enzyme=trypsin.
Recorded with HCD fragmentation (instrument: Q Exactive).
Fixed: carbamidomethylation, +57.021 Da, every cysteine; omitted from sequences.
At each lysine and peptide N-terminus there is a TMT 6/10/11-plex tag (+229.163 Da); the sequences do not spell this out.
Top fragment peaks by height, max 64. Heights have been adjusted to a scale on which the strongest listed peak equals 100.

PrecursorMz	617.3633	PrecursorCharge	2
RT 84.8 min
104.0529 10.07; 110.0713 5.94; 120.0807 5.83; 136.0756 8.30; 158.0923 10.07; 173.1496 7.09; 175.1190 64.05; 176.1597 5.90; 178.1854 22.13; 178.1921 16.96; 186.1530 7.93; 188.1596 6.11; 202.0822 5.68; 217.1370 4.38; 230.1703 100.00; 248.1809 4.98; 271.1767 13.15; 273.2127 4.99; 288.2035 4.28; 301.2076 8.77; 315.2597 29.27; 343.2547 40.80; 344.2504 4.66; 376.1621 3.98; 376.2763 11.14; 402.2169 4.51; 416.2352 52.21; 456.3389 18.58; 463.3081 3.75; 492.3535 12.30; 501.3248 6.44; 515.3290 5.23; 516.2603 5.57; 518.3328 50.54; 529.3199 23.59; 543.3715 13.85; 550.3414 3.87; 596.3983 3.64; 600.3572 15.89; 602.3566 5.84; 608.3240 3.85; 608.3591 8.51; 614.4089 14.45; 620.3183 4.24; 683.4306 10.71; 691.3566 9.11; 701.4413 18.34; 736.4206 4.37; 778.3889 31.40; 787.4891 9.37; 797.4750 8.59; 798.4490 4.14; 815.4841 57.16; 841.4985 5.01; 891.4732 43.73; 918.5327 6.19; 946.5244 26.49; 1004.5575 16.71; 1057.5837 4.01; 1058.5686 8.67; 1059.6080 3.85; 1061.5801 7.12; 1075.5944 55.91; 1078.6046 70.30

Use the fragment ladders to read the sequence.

Neutral precursor mass: 1232.712 Da, from m/z 617.3633 at charge 2+.

y-ion ladder, read starting at the C-terminus, from H2O plus a proton (19.018):
y1 175.1190: +156.1012 = R
y2 288.2035: +113.0845 = L/I
y ion 620.3183: +332.1148 = a gap of unknown composition
y ion 691.3566: +71.0383 = A
y ion 778.3889: +87.0323 = S
y ion 891.4732: +113.0843 = L/I
Delta mass, final y ion to intact peptide (MH+): 342.25 = L/I with the terminal +229.16

Start at 1.007 (a proton) and follow the b series from the N-terminus:
b1 343.2547: +342.2474 = L/I with the terminal +229.16
b2 456.3389: +113.0842 = L/I
b3 543.3715: +87.0326 = S
b4 614.4089: +71.0374 = A
b5 701.4413: +87.0324 = S
b6 815.4841: +114.0428 = N
b7 946.5244: +131.0403 = M
b8 1059.6080: +113.0836 = L/I
From the last b ion to the whole peptide (MH+, less water): 156.10 = R

The peptide comes out as LLSASNMLR, calculated mass 1232.711 Da. These steps cannot tell L from I.

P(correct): 0.99
Fragment assignments:
- 104.0529: immonium M
- 158.0923: y1-NH3
- 175.1190: y1
- 202.0822: int. SN
- 230.1703: whole tag
- 271.1767: y2-NH3
- 288.2035: y2
- 315.2597: a1
- 343.2547: b1
- 402.2169: y3-NH3
- 456.3389: b2
- 516.2603: y4-NH3
- 543.3715: b3
- 596.3983: b4-H2O
- 608.3591: precursor-H2O++
- 614.4089: b4
- 620.3183: y5
- 683.4306: b5-H2O
- 691.3566: y6
- 701.4413: b5
- 778.3889: y7
- 787.4891: a6
- 797.4750: b6-H2O
- 815.4841: b6
- 891.4732: y8
- 918.5327: a7
- 946.5244: b7
- 1059.6080: b8